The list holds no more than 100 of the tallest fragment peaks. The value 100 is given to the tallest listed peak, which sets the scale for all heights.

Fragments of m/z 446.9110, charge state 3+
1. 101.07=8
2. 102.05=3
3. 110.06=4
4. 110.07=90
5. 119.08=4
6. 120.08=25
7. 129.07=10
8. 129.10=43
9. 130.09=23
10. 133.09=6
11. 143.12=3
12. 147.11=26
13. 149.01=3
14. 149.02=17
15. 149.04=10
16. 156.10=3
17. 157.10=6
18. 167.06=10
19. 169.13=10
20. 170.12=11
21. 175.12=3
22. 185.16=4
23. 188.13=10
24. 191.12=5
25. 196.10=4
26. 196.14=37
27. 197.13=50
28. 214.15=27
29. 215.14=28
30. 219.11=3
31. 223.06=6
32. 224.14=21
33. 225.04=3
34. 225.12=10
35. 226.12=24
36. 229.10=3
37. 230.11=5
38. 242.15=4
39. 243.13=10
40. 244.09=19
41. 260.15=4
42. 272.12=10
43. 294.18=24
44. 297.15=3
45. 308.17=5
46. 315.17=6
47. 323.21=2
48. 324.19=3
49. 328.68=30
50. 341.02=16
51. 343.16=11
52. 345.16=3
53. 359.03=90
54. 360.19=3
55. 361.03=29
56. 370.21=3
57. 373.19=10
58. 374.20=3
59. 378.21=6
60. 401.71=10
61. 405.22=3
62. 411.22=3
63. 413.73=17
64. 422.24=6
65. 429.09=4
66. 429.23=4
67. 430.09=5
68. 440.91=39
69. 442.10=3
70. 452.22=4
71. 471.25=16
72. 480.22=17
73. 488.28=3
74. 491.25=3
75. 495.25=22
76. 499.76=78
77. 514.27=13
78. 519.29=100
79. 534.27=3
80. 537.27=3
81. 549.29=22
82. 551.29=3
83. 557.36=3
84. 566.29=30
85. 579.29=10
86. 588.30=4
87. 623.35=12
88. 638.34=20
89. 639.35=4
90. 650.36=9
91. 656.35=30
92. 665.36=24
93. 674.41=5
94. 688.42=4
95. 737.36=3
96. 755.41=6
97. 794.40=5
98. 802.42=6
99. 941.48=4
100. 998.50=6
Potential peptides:
  QLVGDAVHPQFK (confidence 0.99)
Modified residues: none | Calculated mass: 1337.7092 Da | Precursor mass error: +1.5 ppm | Matched intensity: 61% | Cleavages seen: 10 of 11 | Protein: Isochorismatase domain-containing protein 2 (ISOC2, Q96AB3) | Organism: Homo sapiens | Observed mass: 1337.711 Da | Order taken from the database: Q1-L2
Assigned peaks: {"101.07": "a1", "110.07": "imm H", "120.08": "imm F", "129.10": "y1-H2O", "130.09": "y1-NH3", "147.11": "y1", "157.10": "VG internal", "214.15": "a2", "224.14": "b2-H2O", "225.12": "b2-NH3", "226.12": "PQ internal", "242.15": "b2", "244.09": "GDA internal", "260.15": "y4++", "272.12": "VGD internal", "294.18": "y2", "308.17": "AVH internal", "323.21": "b3-H2O", "324.19": "b3-NH3", "328.68": "y5++", "343.16": "VGDA internal", "373.19": "PQF internal", "378.21": "y6++", "401.71": "b8-H2O++", "405.22": "y3-NH3", "413.73": "y7++", "422.24": "y3", "440.91": "precursor-H2O+++", "471.25": "y8++", "495.25": "b5-H2O", "499.76": "y9++", "514.27": "b10-H2O++", "519.29": "y4", "549.29": "y10++", "566.29": "b6-H2O", "588.30": "b11-NH3++", "656.35": "y5", "665.36": "b7-H2O", "755.41": "y6", "802.42": "b8-H2O", "941.48": "y8", "998.50": "y9"}

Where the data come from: Sample source (organism): Homo sapiens. Recorded for this sample: extract: multidrug inhibitor bead kinase enrichment; method: 2 m monolithic silica-C18 column, Q Exactive. Dissociation method: HCD.